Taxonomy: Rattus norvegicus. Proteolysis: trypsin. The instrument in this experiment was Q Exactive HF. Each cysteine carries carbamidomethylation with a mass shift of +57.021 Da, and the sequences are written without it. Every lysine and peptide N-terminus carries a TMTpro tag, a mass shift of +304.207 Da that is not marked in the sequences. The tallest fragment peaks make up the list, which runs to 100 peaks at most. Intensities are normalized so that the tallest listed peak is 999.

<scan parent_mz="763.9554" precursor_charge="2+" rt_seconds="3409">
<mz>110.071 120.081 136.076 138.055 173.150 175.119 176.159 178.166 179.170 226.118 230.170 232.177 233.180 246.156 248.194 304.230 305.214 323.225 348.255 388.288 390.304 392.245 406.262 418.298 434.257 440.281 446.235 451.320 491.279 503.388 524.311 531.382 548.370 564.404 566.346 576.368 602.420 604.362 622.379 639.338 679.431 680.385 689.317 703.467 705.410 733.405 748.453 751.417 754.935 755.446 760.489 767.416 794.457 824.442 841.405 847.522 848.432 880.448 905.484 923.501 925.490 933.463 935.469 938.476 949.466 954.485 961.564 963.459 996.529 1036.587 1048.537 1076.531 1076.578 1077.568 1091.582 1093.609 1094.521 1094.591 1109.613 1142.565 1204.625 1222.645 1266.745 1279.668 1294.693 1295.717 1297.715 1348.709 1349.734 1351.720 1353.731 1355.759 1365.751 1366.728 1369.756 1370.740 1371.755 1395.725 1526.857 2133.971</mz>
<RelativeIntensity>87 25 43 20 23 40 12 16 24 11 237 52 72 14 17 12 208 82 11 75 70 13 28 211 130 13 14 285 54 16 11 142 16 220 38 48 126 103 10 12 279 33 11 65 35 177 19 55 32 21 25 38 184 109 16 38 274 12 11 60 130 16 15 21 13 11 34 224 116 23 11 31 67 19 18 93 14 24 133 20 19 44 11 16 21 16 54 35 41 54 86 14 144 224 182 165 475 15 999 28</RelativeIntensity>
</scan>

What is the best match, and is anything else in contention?
LLATGSNDK [high, 99%]

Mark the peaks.
305.214 [whole tag], 390.304 [a1], 418.298 [b1], 451.320 [y1], 503.388 [a2], 531.382 [b2], 566.346 [y2], 602.420 [b3], 680.385 [y3], 703.467 [b4], 755.446 [precursor-NH3++], 760.489 [b5], 767.416 [y4], 824.442 [y5], 847.522 [b6], 925.490 [y6], 961.564 [b7], 996.529 [y7], 1109.613 [y8]